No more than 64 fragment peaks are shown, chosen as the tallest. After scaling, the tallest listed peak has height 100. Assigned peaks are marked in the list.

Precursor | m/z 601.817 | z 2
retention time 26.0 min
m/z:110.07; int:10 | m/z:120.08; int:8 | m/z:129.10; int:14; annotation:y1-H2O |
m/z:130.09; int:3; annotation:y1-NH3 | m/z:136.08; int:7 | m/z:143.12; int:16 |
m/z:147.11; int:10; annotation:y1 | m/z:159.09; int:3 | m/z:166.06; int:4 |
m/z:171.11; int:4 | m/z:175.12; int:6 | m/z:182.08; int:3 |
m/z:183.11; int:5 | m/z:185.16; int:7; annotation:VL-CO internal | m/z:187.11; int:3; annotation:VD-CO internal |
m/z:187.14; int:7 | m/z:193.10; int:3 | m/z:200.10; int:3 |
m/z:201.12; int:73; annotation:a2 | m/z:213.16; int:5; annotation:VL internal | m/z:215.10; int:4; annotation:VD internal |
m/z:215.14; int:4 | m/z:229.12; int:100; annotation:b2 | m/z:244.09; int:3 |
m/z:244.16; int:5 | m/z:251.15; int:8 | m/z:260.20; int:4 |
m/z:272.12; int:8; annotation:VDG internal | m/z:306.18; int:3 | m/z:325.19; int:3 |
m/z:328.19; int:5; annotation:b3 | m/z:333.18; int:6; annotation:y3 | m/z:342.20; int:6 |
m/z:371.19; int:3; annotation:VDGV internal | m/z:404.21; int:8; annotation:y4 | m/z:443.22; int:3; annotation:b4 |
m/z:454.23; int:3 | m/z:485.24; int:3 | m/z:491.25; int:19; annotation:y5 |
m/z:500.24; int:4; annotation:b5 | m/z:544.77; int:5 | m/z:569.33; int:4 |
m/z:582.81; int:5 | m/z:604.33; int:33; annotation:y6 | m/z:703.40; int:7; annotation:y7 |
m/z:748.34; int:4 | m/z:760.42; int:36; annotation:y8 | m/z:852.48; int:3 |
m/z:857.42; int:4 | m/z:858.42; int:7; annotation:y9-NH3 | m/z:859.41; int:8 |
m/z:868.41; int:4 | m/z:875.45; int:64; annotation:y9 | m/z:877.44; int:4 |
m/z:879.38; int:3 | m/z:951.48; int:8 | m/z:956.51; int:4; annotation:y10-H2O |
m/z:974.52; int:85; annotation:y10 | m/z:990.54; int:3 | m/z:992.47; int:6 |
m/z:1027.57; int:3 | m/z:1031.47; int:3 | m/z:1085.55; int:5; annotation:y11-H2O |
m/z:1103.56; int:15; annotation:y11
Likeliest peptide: VEVDGVLSAGEK (99%)
Neutral mass: 1201.619 Da; Order not fixed by the main ion series: G10-E11

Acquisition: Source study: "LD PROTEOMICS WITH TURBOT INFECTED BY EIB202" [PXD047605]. The sample was obtained from Scophthalmus maximus. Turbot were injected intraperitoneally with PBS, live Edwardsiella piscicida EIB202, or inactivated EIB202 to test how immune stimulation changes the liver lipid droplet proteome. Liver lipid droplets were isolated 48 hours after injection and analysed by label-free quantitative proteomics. Experimental condition: material: liver lipid droplets; time: 48 hours post-injection; treatment: PBS injection (control). Protease for the digest: trypsin. Instrument: Q Exactive HF, HCD.